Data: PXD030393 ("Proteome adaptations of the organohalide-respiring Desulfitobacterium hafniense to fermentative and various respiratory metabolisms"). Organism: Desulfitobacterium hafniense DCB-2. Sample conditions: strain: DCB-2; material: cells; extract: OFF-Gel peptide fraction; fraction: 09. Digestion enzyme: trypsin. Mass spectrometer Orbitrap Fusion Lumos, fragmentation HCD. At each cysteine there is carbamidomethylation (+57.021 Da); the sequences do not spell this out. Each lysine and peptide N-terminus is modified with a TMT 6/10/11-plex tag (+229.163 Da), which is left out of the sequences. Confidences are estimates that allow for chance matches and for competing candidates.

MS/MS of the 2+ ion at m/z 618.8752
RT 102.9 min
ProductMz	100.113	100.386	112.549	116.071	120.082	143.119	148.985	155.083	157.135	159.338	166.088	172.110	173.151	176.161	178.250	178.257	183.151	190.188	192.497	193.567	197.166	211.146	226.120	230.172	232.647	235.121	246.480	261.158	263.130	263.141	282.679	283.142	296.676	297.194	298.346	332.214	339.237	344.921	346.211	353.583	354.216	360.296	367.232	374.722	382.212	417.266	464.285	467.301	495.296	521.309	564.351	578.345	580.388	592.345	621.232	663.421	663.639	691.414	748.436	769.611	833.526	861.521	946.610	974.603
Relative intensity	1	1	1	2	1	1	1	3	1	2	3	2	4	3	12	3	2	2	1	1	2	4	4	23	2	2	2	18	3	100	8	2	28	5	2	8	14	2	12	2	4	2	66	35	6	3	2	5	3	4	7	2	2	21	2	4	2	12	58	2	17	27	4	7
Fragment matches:
- 166.088: y1
- 263.141: y2
- 367.232: b1
- 464.285: b2
- 521.309: b3
- 592.345: b4
- 691.414: b5
- 346.211: b5(2+)
- 748.436: b6
- 374.722: b6(2+)
- 861.521: b7
- 974.603: b8
- 339.237: a1
- 564.351: a4
- 663.421: a5
- 833.526: a7
- 946.610: a8
- 155.083: internal PG
- 183.151: internal LP-CO
- 211.146: internal LP
- 226.120: internal PGA
- 382.212: internal PGAVG
- 495.296: internal PGAVGI
- 120.082: immonium F
- 230.172: intact tag
Candidate: HPGAVGILPF
Confidence: secure, 99%
PTMs: only the fixed ones; Molecular formula: C57[13C]4H94N13[15N]O13; Calculated monoisotopic mass: 1235.7229 Da; Precursor mass error: +10.4 ppm; Matched intensity: 75%; Bond coverage: 9 of 9; From protein: NUDIX hydrolase (Dhaf_3464, B8FQ21); Protein positions: 56-65; Organism: Desulfitobacterium hafniense